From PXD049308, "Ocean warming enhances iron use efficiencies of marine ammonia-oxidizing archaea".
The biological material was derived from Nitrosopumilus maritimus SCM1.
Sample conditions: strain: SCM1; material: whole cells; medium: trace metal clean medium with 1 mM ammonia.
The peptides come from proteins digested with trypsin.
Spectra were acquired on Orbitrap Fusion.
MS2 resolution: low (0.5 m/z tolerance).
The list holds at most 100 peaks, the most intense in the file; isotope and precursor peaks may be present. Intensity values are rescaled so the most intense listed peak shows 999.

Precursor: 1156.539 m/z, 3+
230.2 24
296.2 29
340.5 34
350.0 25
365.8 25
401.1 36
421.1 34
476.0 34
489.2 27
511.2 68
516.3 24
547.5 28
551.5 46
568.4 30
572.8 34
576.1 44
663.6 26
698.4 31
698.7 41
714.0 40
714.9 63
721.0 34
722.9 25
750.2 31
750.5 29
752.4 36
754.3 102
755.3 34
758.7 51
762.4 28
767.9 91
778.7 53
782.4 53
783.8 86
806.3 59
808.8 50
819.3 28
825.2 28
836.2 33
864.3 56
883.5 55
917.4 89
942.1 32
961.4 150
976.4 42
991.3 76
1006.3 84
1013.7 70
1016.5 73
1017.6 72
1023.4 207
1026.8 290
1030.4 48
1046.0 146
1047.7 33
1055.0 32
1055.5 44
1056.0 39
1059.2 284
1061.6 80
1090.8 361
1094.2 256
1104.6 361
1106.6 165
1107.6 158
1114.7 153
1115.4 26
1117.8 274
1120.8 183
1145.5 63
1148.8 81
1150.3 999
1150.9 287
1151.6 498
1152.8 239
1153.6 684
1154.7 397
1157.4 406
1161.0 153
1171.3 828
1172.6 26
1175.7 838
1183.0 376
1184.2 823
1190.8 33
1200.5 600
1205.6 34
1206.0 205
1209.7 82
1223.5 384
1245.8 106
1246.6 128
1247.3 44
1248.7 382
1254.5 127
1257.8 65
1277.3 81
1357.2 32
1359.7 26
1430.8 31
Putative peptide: ITTGTNC[Carbamidomethyl]LDTLFDGGLETQALTEVYGEFGC[Carbamidomethyl]GK [good]
Modified residues: carbamidomethylation on C7 and carbamidomethylation on C30
Explained intensity: 9%
Cleavages seen: 11 of 31
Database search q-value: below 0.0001
Residues whose order the peaks leave open: I1-D9, T10-L11, F12-G15, L16-Q19, L21-T22, G26-E27, G29-K32
Fragment ions: y4 at 421.1 | y5 at 568.4 | y7 at 754.3 | y8 at 917.4 | y9 at 1016.5 | y10 at 1145.5 | y12 at 1359.7 | y13 at 1430.8 | b9 at 976.4 | b11 at 1190.8 | b15 2+ at 783.8 | b20 2+ at 1055.0 | b11-H2O at 1172.6 | b20-H2O 2+ at 1046.0 | y11 or y23 2+ at 1246.6 | p-H2O 3+ at 1150.9 | y7 iso1 at 755.3